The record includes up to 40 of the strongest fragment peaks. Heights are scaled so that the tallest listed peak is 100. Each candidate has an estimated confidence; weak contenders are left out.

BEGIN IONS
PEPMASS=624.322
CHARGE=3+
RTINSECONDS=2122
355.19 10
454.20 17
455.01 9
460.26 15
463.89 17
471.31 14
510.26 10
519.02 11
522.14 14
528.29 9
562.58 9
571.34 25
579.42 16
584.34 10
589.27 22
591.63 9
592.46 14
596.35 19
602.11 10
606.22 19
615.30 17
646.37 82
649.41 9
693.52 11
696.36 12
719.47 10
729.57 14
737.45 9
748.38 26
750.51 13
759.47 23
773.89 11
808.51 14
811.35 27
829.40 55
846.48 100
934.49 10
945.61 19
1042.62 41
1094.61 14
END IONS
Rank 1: QGDAVGSVDPVSLGELATR (0.99)
PTMs: none
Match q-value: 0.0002
Measured neutral mass: 1869.944 Da
Order not shown by the fragments: Q1-A4, L16-R19
Peaks accounted for:
- y8, 846.48
- y6, 646.37
- b9, 829.40
- y10, 1042.62
- b9-H2O, 811.35
- y5-H2O, 571.34
- y7, 759.47
- y5, 589.27
- y9, 945.61
- b5-NH3, 454.20
- b7, 615.30
- b10^2, 463.89
- y11^2, 579.42
- y4, 460.26
- y10^2, 522.14
- b5, 471.31
- y15^2, 750.51
- b8-H2O, 696.36
- b4-NH3, 355.19
- b6-H2O, 510.26
- b6, 528.29

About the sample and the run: Cell pellet bead-beaten in RIPA buffer; proteins separated on 3-8% Tris-acetate gel, silver-stained, sliced by size range, reduced, alkylated, trypsin-digested in gel; nanoLC-MS/MS on Orbitrap Fusion Lumos. The sample: run type: fraction series; organism: Candidatus Nanohaloarchaeum antarcticus with Halorubrum lacusprofundi (enrichment co-culture); material: cells (whole cell protein extract); extract: SDS-PAGE gel slice, in-gel trypsin digest; fraction: gel slice 95-175 kDa. The protease used was trypsin. Run on Orbitrap Fusion Lumos. MS2 resolution: low (0.5 m/z tolerance).